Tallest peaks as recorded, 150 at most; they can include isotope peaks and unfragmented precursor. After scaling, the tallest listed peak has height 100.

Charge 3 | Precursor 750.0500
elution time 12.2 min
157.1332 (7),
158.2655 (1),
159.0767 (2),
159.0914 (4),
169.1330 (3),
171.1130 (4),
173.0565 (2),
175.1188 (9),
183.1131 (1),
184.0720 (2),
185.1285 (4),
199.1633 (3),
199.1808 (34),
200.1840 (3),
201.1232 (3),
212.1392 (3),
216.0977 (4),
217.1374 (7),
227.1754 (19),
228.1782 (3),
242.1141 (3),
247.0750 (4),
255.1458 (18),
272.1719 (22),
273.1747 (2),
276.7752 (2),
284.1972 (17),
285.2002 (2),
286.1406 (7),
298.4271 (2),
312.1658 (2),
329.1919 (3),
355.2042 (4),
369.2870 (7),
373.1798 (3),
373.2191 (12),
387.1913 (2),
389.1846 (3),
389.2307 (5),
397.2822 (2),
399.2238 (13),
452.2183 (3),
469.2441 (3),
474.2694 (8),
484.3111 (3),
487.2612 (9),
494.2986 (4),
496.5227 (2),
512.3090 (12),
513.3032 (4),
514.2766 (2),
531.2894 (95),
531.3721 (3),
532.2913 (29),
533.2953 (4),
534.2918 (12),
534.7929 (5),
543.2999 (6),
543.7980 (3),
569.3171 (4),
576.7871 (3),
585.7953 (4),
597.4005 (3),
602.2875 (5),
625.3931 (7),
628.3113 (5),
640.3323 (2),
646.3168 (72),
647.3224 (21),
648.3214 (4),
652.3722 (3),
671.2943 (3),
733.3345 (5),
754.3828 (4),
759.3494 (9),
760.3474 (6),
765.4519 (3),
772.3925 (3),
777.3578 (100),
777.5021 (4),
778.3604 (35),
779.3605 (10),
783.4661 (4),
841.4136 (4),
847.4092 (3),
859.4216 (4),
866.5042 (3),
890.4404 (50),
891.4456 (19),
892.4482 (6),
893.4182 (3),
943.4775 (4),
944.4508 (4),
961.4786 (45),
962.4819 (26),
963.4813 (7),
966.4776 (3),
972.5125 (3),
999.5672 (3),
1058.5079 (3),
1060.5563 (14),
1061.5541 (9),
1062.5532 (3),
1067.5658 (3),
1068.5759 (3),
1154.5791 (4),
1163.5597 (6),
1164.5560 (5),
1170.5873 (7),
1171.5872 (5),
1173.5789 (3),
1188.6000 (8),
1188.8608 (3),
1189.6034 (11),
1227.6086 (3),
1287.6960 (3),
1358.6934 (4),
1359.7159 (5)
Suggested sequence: IIGIDLGTTNSCVAIMDGTTPR, 0.99
Modifications: none
Calculated mass: 2247.1239 Da
Precursor mass error: +1.9 ppm
Explained intensity: 82%
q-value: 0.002
Protein's organism: Escherichia coli
Neutral mass: 2247.128 Da
Order taken from the database: G7-T8, T9-S11
Fragment annotation:
| m/z | ion |
|---|---|
| 157.1332 | AI-CO internal |
| 159.0767 | GT internal |
| 171.1130 | IG internal |
| 173.0565 | DG internal |
| 175.1188 | y1 |
| 185.1285 | AI internal |
| 199.1808 | a2 |
| 200.1840 | a2 M+1 |
| 216.0977 | TN internal |
| 227.1754 | b2 |
| 228.1782 | b2 M+1 |
| 247.0750 | MD internal |
| 255.1458 | y2-NH3 |
| 272.1719 | y2 |
| 273.1747 | y2 M+1 |
| 284.1972 | b3 |
| 285.2002 | b3 M+1 |
| 286.1406 | GID internal |
| 369.2870 | a4 |
| 373.2191 | y3 |
| 387.1913 | DLGT internal |
| 389.1846 | y7²⁺ |
| 397.2822 | b4 |
| 399.2238 | IGID internal |
| 474.2694 | y4 |
| 484.3111 | a5 |
| 494.2986 | b5-H2O |
| 512.3090 | b5 |
| 531.2894 | y5 |
| 532.2913 | y5 M+1 |
| 533.2953 | y5 M+2 |
| 597.4005 | a6 |
| 625.3931 | b6 |
| 628.3113 | y6-H2O |
| 646.3168 | y6 |
| 647.3224 | y6 M+1 |
| 648.3214 | y6 M+2 |
| 759.3494 | y7-H2O |
| 760.3474 | y7-H2O M+1 |
| 765.4519 | b8-H2O |
| 777.3578 | y7 |
| 778.3604 | y7 M+1 |
| 779.3605 | y7 M+2 |
| 783.4661 | b8 |
| 866.5042 | b9-H2O |
| 890.4404 | y8 |
| 891.4456 | y8 M+1 |
| 892.4482 | y8 M+2 |
| 943.4775 | y9-H2O |
| 944.4508 | y9-NH3 |
| 961.4786 | y9 |
| 962.4819 | y9 M+1 |
| 963.4813 | y9 M+2 |
| 1060.5563 | y10 |
| 1061.5541 | y10 M+1 |
| 1062.5532 | y10 M+2 |
| 1067.5658 | b11-H2O |
| 1068.5759 | b11-H2O M+1 |
| 1163.5597 | y11 |
| 1164.5560 | y11 M+1 |
| 1170.5873 | b12-H2O |
| 1171.5872 | b12-H2O M+1 |
| 1188.6000 | b12 |
| 1189.6034 | b12 M+1 |
| 1358.6934 | b14 |

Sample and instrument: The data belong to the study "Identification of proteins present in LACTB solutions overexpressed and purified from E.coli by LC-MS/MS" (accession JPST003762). The biological source of the sample is Escherichia coli. Digestion protease: trypsin. Instrument and fragmentation method: Q Exactive, HCD.